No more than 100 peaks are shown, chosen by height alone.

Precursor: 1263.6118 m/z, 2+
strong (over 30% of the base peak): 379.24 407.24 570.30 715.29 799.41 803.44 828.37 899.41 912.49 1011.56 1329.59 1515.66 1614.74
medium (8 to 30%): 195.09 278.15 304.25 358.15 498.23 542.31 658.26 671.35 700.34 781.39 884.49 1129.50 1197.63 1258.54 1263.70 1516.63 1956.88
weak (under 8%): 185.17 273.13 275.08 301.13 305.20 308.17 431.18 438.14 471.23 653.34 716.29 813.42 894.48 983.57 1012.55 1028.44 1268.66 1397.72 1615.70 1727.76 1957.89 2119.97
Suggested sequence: VIGHYTQLVWAETEAIGC[+57.0215]GYMK [very high]
Elemental formula: C114H172N28O33S2 | Calculated mass: 2525.2083 Da | Error: +0.3 ppm | Bond coverage: 16 of 21 | From protein: Cysteine-rich venom protein (A0A646QDZ6)
What each peak is:
185.17	a2
195.09	internal GH
273.13	internal HY-CO
275.08	internal GC[+57.0215]G
278.15	y2
301.13	internal HY
308.17	internal IGH
358.15	internal GHY
379.24	a4
407.24	b4
438.14	internal GC[+57.0215]GY
471.23	internal IGHY
498.23	y4
570.30	b5
653.34	b6-H2O
658.26	y5
671.35	b6
715.29	y6
716.29	y6 iso1
781.39	b7-H2O
799.41	b7
828.37	y7
884.49	a8
894.48	b8-H2O
899.41	y8
912.49	b8
1011.56	b9
1028.44	y9
1129.50	y10
1197.63	b10
1258.54	y11
1268.66	b11
1329.59	y12
1397.72	b12
1515.66	y13
1614.74	y14
1956.88	y17
1957.89	y17 iso1
2119.97	y18

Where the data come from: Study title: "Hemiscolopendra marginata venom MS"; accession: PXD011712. Sampled organism(s): Hemiscolopendra marginata. Conditions of this sample: material: whole venom; treatment: spiked with E. coli protein standards. The protein sample was treated with trypsin for digestion. The instrument was Q Exactive.